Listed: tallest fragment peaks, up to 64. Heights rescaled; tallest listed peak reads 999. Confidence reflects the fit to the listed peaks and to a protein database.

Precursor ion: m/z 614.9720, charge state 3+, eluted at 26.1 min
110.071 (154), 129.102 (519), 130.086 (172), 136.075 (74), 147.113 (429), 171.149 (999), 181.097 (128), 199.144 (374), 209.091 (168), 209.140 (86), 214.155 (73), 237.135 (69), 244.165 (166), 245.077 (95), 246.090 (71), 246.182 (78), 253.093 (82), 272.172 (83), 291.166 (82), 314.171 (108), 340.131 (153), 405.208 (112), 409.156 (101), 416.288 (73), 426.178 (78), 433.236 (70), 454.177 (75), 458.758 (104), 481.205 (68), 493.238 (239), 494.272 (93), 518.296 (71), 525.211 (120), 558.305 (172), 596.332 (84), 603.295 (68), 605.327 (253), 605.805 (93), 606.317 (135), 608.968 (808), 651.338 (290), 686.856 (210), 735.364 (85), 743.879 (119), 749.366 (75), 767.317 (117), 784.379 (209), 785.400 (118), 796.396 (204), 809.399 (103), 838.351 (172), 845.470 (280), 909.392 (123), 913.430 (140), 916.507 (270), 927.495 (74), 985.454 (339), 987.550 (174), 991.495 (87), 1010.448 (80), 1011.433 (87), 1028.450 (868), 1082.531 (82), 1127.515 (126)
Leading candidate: QPMNAADGAAAGEKN[Deamidated]GLVK (very likely)
Modifications: deamidation on N15
Formula: C76H127N23O28S
Mass error: +0.0 ppm
Explained intensity: 43%
Species: Mus musculus
Measured neutral mass: 1841.894 Da
Identified fragments:
prec-H2O+++: 608.968
y1-H2O: 129.102
y1: 147.113
y14++: 651.338
y8: 845.470
y9: 916.507
y15++: 686.856
y10: 987.550
b9-H2O: 838.351
y12++: 558.305
y1-NH3: 130.086
b2-NH3: 209.091
b3-NH3: 340.131
b10-H2O: 909.392
b5-NH3: 525.211
y16++: 743.879
b8-H2O: 767.317
y9++: 458.758
y17++: 809.399
y10++: 494.272
y16-NH3++: 735.364
y2: 246.182
b4-NH3: 454.177
y4: 416.288

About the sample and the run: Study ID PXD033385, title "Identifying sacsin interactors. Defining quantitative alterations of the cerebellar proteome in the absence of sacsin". The study's record names Homo sapiens and Mus musculus. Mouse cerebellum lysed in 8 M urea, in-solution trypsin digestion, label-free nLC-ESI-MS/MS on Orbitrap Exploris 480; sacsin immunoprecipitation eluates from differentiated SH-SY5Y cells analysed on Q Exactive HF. Experimental condition: strain: C57BL/6; material: cerebellum; genotype: wild type; extract: whole tissue lysate (8 M urea); method: Orbitrap Exploris 480. Cleaved with trypsin. The experiment used HCD for fragmentation.